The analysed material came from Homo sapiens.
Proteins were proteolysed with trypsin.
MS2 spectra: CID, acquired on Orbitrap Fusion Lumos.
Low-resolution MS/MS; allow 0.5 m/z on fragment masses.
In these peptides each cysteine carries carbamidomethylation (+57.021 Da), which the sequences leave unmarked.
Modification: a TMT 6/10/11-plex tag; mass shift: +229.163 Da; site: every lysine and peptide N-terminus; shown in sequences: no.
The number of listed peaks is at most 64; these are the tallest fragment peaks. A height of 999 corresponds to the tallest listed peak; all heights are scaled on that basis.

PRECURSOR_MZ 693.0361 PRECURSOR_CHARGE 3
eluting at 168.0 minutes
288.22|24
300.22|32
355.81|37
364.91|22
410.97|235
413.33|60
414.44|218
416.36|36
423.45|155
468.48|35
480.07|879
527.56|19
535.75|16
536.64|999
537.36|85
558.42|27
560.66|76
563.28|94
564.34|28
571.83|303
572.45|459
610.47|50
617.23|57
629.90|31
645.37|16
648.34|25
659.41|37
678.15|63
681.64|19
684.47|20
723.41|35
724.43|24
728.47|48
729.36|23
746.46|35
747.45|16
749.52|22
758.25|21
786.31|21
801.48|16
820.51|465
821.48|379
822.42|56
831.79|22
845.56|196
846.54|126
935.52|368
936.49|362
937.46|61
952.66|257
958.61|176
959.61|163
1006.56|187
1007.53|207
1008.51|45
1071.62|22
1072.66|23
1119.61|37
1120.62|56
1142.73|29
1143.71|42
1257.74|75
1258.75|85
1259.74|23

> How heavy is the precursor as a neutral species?
It comes to 2076.086 Da, via (m/z − 1.00728) × 3.

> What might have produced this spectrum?
1. EQATSVLLADPCFQLR (99%)

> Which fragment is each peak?
288.22 [y2], 410.97 [y6(2+)], 416.36 [y3], 423.45 [b6(2+)], 468.48 [y7(2+)], 480.07 [b7(2+)], 536.64 [b8(2+)], 558.42 [b3], 571.83 [b9(2+)], 659.41 [b4], 678.15 [b11(2+)], 723.41 [y5], 728.47 [b5-H2O], 746.46 [b5], 747.45 [b5 13C], 820.51 [y6], 845.56 [b6], 846.54 [b6 13C], 935.52 [y7], 958.61 [b7], 1006.56 [y8], 1071.62 [b8], 1119.61 [y9], 1142.73 [b9], 1257.74 [b10]